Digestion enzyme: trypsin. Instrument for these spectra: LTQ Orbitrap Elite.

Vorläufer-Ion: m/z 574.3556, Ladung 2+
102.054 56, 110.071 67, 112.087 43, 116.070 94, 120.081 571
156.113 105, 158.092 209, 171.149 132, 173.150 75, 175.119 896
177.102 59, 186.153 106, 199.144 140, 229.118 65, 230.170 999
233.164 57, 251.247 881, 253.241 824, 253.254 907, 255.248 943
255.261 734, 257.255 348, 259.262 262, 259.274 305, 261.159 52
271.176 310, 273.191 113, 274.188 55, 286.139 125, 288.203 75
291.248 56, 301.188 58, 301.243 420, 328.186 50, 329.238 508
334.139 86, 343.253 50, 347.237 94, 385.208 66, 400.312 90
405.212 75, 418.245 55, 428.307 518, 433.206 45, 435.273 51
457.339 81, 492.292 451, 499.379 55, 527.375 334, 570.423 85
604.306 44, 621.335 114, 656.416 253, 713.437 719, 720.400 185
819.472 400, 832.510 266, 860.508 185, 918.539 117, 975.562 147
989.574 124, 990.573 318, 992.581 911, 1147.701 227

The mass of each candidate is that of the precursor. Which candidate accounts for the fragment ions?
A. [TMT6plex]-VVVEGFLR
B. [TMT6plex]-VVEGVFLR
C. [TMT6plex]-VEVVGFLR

Candidate A, [TMT6plex]-VVVEGFLR.

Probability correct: 0.99
What each peak is: {"102.05": "immonium E", "112.09": "immonium R-NH3", "120.08": "immonium F", "158.09": "y(1)-NH3", "175.12": "y(1)", "230.17": "tag ion", "271.18": "y(2)-NH3", "286.14": "int. VEG", "288.20": "y(2)", "301.24": "a(1)", "328.19": "int. VVE", "329.24": "b(1)", "334.14": "int. EGF", "385.21": "int. VVEG", "400.31": "a(2)", "418.25": "y(3)-NH3", "428.31": "b(2)", "433.21": "int. VEGF", "435.27": "y(3)", "492.29": "y(4)", "499.38": "a(3)", "527.38": "b(3)", "604.31": "y(5)-NH3", "621.34": "y(5)", "656.42": "b(4)", "713.44": "b(5)", "720.40": "y(6)", "819.47": "y(7)", "832.51": "a(6)", "860.51": "b(6)", "1147.70": "prec"}